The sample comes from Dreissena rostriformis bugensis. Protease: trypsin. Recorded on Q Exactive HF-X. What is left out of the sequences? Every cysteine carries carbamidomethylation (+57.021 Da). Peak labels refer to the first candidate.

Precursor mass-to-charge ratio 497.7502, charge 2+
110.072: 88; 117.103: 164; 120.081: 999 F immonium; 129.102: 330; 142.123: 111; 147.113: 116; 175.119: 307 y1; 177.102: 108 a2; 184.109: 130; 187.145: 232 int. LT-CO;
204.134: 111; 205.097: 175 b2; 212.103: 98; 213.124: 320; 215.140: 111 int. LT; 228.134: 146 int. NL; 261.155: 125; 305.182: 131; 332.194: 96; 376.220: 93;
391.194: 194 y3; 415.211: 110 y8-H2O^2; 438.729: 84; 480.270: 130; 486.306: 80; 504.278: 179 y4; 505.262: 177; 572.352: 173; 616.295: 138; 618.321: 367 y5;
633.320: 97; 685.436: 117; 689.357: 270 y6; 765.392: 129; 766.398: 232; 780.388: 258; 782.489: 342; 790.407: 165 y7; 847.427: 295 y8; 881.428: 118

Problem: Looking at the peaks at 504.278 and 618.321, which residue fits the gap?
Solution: Taking the difference yields 114.043, in agreement with asparagine (N), residue mass 114.043.

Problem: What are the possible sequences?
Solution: FGTANLTDR (confident, 99%)

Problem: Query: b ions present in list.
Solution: b2.